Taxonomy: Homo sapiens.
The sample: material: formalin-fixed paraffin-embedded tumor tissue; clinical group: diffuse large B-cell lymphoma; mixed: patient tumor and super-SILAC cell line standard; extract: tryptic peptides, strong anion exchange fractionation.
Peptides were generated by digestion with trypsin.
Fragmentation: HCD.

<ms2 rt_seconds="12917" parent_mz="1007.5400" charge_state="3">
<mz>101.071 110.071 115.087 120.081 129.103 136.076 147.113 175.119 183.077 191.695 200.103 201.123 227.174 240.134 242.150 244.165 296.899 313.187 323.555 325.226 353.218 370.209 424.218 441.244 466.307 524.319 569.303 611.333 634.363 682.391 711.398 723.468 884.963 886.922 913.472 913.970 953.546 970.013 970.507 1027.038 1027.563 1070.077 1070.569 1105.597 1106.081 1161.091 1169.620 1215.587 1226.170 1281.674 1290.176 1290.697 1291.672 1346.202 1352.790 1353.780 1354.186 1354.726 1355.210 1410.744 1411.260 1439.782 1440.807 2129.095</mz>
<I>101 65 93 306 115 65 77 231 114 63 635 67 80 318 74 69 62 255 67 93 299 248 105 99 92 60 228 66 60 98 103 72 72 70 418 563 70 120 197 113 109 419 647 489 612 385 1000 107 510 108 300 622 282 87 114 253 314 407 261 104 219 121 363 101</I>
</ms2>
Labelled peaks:
Q immonium 101.07
y1 175.12
b2-NH3 183.08
b2 200.10
SL internal 201.12
LL internal 227.17
APA internal 240.13
QL internal 242.15
b3 313.19
QLQ internal 370.21
b4-NH3 424.22
b4 441.24
b5 569.30
b6 682.39
y14++ 711.40
y17++ 884.96
y18++ 913.47
y18++ isotope 913.97
y19++ 970.01
y19++ isotope 970.51
y21++ 1070.08
y22++ 1105.60
y23-NH3++ 1161.09
y23++ 1169.62
y24++ 1226.17
y25-NH3++ 1281.67
y25++ 1290.18
y27++ 1410.74
First choice: AQLQQIQASLLGSMEQALRGQASPAPAVR at M+1 (prob. 0.80)
Neutral mass: 3019.598 Da (M+1 peak)